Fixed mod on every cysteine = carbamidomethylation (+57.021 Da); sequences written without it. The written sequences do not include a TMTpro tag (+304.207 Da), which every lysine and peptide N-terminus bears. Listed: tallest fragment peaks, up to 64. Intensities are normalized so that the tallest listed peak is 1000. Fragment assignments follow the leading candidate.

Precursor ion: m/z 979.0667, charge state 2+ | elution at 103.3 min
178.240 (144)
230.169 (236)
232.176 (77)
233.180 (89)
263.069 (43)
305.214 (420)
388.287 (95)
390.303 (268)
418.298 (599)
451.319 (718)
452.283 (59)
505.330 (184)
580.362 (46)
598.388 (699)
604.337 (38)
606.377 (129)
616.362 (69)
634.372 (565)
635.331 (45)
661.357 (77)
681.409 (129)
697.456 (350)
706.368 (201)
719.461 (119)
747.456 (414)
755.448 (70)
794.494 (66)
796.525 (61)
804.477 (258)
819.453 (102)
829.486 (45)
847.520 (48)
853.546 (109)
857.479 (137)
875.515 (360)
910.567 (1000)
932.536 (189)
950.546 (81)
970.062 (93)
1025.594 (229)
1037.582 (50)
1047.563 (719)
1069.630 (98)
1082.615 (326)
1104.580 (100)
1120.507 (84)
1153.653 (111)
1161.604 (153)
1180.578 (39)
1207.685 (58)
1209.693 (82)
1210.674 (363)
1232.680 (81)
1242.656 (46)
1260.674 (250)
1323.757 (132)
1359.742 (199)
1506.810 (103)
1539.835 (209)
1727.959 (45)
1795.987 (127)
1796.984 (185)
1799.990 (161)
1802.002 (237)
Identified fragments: intact tag at 305.214, a1 at 390.303, b1 at 418.298, y1 at 451.319, b2 at 505.330, y2 at 598.388, a3 at 606.377, b3-H2O at 616.362, b3 at 634.372, y3 at 697.456, a4 at 719.461, b4 at 747.456, y4 at 796.525, b5 at 804.477, a6 at 847.520, y5 at 853.546, b6 at 875.515, y6 at 910.567, b7 at 932.536, parent-H2O 2+ at 970.062, y7 at 1025.594, b8 at 1047.563, y8 at 1082.615, b9 at 1104.580, y9 at 1153.653, b10 at 1161.604, y10 at 1210.674, a11 at 1232.680, b11-H2O at 1242.656, b11 at 1260.674, y11 at 1323.757, b12 at 1359.742, b13 at 1506.810, y13 at 1539.835
Suggested sequence: ISELGAGN(+0.98)GGVVFK - 99%
Mods: deamidation on N8; Formula: C76[13C]14H147N17[15N]4O26; Precursor error: +0.6 ppm; Matched intensity: 77%; Cleavages seen: 13 of 13; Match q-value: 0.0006; From protein: Dual specificity mitogen-activated protein kinase kinase 1 (MAP2K1, Q02750); Organism: Homo sapiens; Precursor neutral mass: 1956.119 Da; Residues the ladder does not order: none

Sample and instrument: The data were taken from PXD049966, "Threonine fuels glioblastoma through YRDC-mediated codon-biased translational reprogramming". This one is from Homo sapiens. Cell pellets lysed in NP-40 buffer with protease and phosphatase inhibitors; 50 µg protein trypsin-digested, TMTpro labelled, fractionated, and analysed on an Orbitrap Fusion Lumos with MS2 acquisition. The sample: strain: GSC456; material: glioblastoma stem cells; health: glioblastoma; fraction: 04. Proteolytic enzyme: trypsin. MS instrument: Orbitrap Fusion Lumos | fragmentation: HCD.